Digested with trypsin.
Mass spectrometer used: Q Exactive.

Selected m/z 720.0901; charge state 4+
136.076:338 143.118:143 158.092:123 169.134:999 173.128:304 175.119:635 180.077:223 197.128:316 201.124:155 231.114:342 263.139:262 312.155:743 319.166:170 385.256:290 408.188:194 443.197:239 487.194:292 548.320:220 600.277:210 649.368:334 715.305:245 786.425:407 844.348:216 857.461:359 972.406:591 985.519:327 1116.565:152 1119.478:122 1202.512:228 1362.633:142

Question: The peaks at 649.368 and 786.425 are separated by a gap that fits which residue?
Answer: The residue mass of histidine (H) is 137.059, which matches the gap of 137.057.

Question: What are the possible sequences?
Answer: DSFHLDEQFTVPVDMMQAHTYPLR (99%)

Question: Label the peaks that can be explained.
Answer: 136.076: imm(Y), 158.092: y1-NH3, 169.134: int VP-CO, 173.128: int TV-CO, 175.119: y1, 197.128: int VP, 201.124: int TV, 312.155: int PVD, 385.256: y3, 443.197: int PVDM, 487.194: b4, 548.320: y4, 600.277: b5, 649.368: y5, 715.305: b6, 786.425: y6, 844.348: b7, 857.461: y7, 972.406: b8, 985.519: y8, 1116.565: y9, 1119.478: b9, 1202.512: b10-H2O, 1362.633: y11

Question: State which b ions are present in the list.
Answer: b4, b5, b6, b7, b8 and b9.

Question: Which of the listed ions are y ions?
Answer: y1, y3, y4, y5, y6, y7, y8, y9 and y11.